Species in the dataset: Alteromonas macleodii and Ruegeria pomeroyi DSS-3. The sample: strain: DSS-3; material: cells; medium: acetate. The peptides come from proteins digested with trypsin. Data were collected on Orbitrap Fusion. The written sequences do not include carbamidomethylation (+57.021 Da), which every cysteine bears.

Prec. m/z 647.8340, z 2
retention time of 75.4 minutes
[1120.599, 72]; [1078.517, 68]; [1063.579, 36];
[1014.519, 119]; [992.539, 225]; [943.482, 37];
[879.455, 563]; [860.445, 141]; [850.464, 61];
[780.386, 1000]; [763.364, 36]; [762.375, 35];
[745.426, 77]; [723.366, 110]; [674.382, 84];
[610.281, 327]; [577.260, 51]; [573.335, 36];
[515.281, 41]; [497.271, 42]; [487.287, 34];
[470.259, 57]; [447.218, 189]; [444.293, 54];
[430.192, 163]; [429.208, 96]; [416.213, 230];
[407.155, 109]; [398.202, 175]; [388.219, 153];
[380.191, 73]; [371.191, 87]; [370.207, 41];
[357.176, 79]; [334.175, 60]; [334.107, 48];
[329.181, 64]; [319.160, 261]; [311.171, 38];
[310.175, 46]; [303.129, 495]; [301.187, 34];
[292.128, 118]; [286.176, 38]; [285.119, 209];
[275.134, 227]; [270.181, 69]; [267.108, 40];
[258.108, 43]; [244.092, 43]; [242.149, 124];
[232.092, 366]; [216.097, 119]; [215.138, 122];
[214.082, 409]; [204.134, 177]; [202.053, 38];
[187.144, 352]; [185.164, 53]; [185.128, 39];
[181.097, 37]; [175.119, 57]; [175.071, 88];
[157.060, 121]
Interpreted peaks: 204.13 y2 | 319.16 y3 | 447.22 y4 | 610.28 y5 | 723.37 y6 | 780.39 y7 | 879.46 y8 | 992.54 y9 | 1063.58 y10 | 1120.60 y11 | 175.07 b2 | 232.09 b3 | 303.13 b4 | 416.21 b5 | 515.28 b6 | 429.21 y4-H2O | 430.19 y4-NH3 | 762.38 y7-H2O | 763.36 y7-NH3 | 157.06 b2-H2O | 214.08 b3-H2O | 285.12 b4-H2O | 398.20 b5-H2O | 497.27 b6-H2O | 275.13 a4 | 388.22 a5 | 487.29 a6 | 185.13 internal AL | 216.10 internal SGA | 242.15 internal GAL | 244.09 internal QD | 270.18 internal LVG | 292.13 internal YQ | 329.18 internal SGAL | 334.18 internal GLY | 407.16 internal YQD
Top candidate: SSGALVGLYQDGK
Confidence: high, 99%
Other contenders: none found
Modified residues: none
Chemical formula: C56H91N15O20
Calculated mass: 1293.6565 Da
Explained intensity: 77%
Backbone bonds with an ion: 10 of 12
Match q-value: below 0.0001
Protein: Polyamine ABC trasnporter, periplasmic polyamine-binding protein (SPO3473, Q5LMT9)
Residues: 303-315
Protein's organism: Ruegeria pomeroyi
Observed mass: 1293.653 Da
Order not shown by the fragments: G12-K13